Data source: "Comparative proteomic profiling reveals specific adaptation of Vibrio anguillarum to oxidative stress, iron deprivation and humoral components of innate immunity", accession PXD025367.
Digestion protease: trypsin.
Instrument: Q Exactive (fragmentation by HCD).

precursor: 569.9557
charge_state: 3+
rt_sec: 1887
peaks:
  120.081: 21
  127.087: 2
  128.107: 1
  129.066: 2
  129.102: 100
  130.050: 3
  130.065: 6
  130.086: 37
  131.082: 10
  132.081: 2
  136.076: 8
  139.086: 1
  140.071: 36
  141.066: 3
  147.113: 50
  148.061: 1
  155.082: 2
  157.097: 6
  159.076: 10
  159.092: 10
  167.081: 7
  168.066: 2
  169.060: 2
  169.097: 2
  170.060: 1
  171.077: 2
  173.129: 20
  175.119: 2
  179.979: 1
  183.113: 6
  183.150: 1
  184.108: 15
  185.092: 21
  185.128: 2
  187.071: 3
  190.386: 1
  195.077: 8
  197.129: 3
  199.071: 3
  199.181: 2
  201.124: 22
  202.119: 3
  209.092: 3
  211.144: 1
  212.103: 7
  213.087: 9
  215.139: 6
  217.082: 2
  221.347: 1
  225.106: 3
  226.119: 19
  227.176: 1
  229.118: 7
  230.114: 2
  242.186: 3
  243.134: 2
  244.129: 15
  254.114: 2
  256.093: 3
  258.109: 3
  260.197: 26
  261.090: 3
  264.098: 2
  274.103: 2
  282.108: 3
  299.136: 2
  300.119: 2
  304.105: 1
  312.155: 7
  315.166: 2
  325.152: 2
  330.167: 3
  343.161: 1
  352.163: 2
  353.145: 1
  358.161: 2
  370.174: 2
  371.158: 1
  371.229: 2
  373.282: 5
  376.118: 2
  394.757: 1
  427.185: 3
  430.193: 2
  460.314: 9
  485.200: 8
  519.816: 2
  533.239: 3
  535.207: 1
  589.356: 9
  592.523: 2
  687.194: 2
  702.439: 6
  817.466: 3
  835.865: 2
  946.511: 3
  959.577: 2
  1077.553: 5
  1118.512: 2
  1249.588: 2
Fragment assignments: y1-H2O at 129.10, y1-NH3 at 130.09, y1 at 147.11, a2 at 202.12, b2-H2O at 212.10, b2-NH3 at 213.09, b2 at 230.11, y2-H2O at 242.19, internal SAD-H2O at 256.09, y2 at 260.20, internal SAD at 274.10, b3-H2O at 299.14, b3-NH3 at 300.12, internal LQ[+0.9840]S-H2O at 312.16, internal ADK at 315.17, internal LQ[+0.9840]S at 330.17, internal EDL at 358.16, b4-H2O at 370.17, b4-NH3 at 371.16, y3 at 373.28, internal MED at 376.12, y4 at 460.31, b5-H2O at 485.20, y5 at 589.36, y6 at 702.44, y7 at 817.47, y8 at 946.51, y9 at 1077.55
Best candidate: QTSADKMEDLQ[+0.9840]SLLK
Estimated probability: 0.99
Modified residues: deamidation on Q11 | Chemical formula: C71H122N18O28S | Error: +3.3 ppm | Share of listed intensity explained: 47% | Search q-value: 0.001 | Order not fixed by the main ion series: Q1-T2, S3-K6